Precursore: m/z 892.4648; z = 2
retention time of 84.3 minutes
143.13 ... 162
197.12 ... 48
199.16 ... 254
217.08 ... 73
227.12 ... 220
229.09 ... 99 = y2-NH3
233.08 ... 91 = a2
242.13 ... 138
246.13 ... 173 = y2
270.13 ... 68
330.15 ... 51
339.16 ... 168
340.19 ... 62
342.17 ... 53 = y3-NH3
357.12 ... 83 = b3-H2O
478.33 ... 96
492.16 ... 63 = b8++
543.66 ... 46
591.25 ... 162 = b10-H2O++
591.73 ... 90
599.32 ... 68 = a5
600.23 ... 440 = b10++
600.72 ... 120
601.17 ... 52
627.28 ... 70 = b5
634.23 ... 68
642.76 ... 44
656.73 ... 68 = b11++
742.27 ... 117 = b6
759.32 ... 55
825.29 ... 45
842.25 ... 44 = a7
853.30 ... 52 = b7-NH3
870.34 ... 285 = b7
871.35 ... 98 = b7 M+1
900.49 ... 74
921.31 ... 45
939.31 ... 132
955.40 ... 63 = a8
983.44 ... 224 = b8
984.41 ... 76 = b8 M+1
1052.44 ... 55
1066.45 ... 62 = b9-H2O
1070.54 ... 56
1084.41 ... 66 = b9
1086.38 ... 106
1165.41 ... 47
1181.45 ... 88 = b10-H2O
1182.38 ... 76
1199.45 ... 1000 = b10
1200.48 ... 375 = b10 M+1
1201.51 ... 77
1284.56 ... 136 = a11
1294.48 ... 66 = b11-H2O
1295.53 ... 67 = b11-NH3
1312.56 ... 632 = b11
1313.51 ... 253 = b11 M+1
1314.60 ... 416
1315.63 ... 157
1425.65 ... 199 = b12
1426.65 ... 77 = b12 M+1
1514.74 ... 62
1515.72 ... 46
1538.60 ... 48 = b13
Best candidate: LFNDHDQLTDLILLN
Probability: 0.99
Mods: none
Monoisotopic mass: 1782.9152 Da
Cleavages seen: 9 of 14
Precursor neutral mass: 1782.915 Da
Specificity: one end was not made by the enzyme
Stretches of unproven order: L1-H5, L14-N15

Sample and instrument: Peptides were generated by digestion with trypsin. Fragmentation type: HCD. Fragments were measured at unit resolution, so match them within 0.5 m/z.